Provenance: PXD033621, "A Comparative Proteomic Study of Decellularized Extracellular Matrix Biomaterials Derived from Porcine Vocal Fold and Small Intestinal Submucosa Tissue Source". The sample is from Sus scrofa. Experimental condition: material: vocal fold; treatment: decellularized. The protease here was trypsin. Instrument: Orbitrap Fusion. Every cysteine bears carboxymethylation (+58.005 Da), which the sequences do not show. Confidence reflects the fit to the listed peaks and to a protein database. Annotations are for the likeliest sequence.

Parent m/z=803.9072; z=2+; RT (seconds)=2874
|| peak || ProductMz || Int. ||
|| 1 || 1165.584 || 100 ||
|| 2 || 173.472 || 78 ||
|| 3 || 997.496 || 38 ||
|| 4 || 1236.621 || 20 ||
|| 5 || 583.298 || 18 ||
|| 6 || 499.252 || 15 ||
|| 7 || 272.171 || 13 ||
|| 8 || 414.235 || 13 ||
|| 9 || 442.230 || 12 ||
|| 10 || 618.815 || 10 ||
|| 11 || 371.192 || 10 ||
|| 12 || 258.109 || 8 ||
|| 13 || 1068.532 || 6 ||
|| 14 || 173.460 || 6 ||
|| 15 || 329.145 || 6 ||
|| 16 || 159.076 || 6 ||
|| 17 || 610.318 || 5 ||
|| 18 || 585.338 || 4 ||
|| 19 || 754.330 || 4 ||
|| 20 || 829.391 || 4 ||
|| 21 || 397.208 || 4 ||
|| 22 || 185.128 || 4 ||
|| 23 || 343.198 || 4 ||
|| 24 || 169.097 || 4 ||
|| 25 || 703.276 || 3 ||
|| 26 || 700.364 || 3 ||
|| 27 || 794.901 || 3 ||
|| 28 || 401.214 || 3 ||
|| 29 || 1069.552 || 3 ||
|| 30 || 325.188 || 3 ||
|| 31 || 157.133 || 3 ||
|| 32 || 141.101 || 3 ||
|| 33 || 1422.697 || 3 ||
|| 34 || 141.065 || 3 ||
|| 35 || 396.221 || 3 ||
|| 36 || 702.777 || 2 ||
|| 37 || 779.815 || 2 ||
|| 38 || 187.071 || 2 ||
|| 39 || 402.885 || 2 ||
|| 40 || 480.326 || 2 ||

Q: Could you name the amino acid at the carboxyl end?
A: That is arginine (R).

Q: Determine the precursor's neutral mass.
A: It comes to 1605.800 Da, via (m/z − 1.00728) × 2.

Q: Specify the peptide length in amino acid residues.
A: Peptide length = 16 residues.

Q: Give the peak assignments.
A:
  141.101 internal AP-CO
  157.133 a2
  159.076 internal AN[Deamidated]-CO
  169.097 internal AP
  185.128 b2
  187.071 internal AN[Deamidated]
  258.109 internal AN[Deamidated]A
  272.171 y2
  329.145 internal AN[Deamidated]AA
  343.198 a4
  371.192 b4
  401.214 y3
  414.235 a5
  442.230 b5
  499.252 y9^2+
  583.298 y11^2+
  585.338 y5
  610.318 b7
  618.815 y12^2+
  700.364 y6
  794.901 precursor-H2O^2+
  997.496 y9
  1068.532 y10
  1165.584 y11
  1236.621 y12
  1422.697 y14

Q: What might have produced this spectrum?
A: LAN[Deamidated]AAPAPAEDAIEPR
Match confidence: high, 98%
Competing matches: none in contention

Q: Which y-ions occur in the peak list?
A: y2, y3, y5, y6, y9, y10, y11, y12 and y14.